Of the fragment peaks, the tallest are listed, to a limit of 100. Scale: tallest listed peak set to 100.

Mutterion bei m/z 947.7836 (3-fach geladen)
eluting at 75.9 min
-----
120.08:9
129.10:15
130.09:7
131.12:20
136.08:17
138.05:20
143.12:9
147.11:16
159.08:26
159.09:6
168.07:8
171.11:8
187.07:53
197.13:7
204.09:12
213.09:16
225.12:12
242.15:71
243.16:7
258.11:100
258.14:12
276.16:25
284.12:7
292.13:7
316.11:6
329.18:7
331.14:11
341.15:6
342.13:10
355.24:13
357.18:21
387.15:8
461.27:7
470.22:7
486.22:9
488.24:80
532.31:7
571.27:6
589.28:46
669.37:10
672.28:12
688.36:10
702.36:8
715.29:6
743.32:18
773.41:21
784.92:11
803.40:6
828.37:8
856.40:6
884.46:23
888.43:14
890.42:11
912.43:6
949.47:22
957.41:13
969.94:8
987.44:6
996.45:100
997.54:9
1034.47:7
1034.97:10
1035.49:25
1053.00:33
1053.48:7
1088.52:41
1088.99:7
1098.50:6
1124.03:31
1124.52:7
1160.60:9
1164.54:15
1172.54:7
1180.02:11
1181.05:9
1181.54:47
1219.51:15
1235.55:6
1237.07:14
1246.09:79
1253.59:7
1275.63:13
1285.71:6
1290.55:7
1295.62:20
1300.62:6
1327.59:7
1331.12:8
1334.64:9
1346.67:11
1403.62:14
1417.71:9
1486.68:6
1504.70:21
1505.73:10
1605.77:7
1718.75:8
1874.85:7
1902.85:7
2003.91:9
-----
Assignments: {"y1": 147.11, "y4": 461.27, "y5": 532.31, "y6": 669.37, "y8": 884.46, "y9": 997.54, "y10": 1160.60, "y11": 1275.63, "y12": 1346.67, "y13": 1417.71, "y15": 1605.77, "y15++": 803.40, "y17++": 912.43, "y18++": 969.94, "y19++": 1034.47, "y20++": 1098.50, "y21++": 1180.02, "y23++": 1300.62, "b2": 242.15, "b3": 355.24, "y1-H2O": 129.10, "y1-NH3": 130.09, "y5-NH3++": 258.14, "y22-NH3++": 1235.55, "b2-NH3": 225.12, "Imm-Y": 136.08, "y19++ M+1": 1034.97}
Top hit: LQLQYQEN[Deamidated]SMTSAADYISQHASQVK (fairly high)
Formula: C121H189N33O44S
Bond coverage: 18 of 24
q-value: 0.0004
Order taken from the database: L1-Q2, S9-M10, T11-S12, S18-Q19, S22-V24

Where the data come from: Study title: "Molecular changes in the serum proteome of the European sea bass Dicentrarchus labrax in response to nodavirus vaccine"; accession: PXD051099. The sample was obtained from Dicentrarchus labrax. Conditions of this sample: material: blood serum. The sample was digested using trypsin. Note that the instrument was Orbitrap Exploris 480.